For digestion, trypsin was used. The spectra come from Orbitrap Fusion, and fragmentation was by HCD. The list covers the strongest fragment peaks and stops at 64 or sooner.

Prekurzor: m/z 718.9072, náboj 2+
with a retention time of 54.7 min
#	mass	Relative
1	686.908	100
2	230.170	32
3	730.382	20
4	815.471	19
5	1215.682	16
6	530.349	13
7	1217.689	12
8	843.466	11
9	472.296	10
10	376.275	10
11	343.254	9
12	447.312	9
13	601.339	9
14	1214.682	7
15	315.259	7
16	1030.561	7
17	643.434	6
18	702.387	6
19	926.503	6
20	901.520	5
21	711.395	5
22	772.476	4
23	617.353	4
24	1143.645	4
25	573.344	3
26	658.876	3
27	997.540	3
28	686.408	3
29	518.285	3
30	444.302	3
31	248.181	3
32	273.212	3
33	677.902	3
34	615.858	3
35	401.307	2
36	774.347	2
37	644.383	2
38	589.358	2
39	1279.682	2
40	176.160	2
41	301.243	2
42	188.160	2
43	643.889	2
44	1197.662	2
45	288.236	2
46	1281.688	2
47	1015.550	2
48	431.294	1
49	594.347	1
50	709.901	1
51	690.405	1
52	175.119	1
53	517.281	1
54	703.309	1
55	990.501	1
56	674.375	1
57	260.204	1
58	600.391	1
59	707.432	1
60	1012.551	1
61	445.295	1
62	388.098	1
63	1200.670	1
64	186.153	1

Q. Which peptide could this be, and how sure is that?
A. {"(tmt)-LEEEIM(ox)AK(tmt)": "99%"}

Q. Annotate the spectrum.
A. whole tag = 230.170; a1 = 315.259; b1 = 343.254; y1 = 376.275; a2 = 444.302; y2 = 447.312; b2 = 472.296; y3-CH4SO = 530.349; a3 = 573.344; y3 = 594.347; b3 = 601.339; y4-CH4SO = 643.434; precursor-CH4SO++ = 686.908; y4-NH3 = 690.405; a4 = 702.387; y4 = 707.432; precursor-H2O++ = 709.901; b4 = 730.382; y5-CH4SO = 772.476; a5 = 815.471; b5 = 843.466; y6-CH4SO = 901.520; b6-CH4SO = 926.503; b6 = 990.501; b7-CH4SO = 997.540; y7-CH4SO = 1030.561

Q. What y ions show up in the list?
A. y1, y2, y3 and y4.

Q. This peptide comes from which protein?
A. Moesin/ezrin/radixin homolog 1 (Moe, P46150), residues 411 to 418; the same sequence is also encoded elsewhere (other genes: 1).